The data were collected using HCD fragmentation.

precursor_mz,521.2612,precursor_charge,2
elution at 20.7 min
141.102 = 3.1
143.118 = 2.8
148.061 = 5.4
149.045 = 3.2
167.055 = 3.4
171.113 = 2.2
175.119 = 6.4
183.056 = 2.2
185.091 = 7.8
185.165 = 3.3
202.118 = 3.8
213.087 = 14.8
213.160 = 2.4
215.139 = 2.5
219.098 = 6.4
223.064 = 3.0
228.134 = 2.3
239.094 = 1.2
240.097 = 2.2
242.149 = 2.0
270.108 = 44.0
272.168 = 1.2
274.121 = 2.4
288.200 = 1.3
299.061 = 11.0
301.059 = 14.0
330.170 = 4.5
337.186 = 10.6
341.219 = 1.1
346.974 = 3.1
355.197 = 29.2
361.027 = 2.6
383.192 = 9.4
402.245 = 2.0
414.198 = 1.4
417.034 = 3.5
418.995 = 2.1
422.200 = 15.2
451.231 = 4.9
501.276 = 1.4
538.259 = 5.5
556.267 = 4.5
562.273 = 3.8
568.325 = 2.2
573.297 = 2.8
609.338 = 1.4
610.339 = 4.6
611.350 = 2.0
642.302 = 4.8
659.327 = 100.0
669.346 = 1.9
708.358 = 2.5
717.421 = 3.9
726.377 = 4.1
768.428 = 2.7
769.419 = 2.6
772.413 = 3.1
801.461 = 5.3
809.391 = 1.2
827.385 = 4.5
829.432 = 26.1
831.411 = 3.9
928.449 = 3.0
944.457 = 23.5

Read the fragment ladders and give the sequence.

Precursor at m/z 521.2612 and 2+, hence neutral mass 1040.508 Da.

y ladder, starting at 19.018 for water plus a proton, read from the C-terminus:
y1 175.119: +156.101 = R
y2 288.200: +113.081 = L/I
y3 402.245: +114.045 = N
y4 562.273: +160.028 = C(+57.02)
y5 659.327: +97.054 = P
y6 772.413: +113.086 = L/I
y7 829.432: +57.019 = G
y8 944.457: +115.025 = D
Beyond the last y ion, up to the whole peptide (MH+): 97.06 = P

Series: b; read from: N-terminus; start: a proton (1.007):
b2 213.087: +212.080 = a gap that fits D + P (order open)
b3 270.108: +57.021 = G
b4 383.192: +113.084 = L/I

Spectrum assigned to PDGLPC[Carbamidomethyl]NLR (calc. 1040.507 Da). Note that the steps do not separate L from I.

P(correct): 0.99
Fragment ions: y5 = 659.327, b3 = 270.108, a4 = 355.197, y7 = 829.432, y8 = 944.457, b2 = 213.087, b4 = 383.192, a2 = 185.091, y1 = 175.119, y5-NH3 = 642.302, y5 2+ = 330.170, y4 = 562.273, y6 = 772.413, internal GL-CO = 143.118, internal NL = 228.134, internal GL = 171.113, y3 = 402.245, y2 = 288.200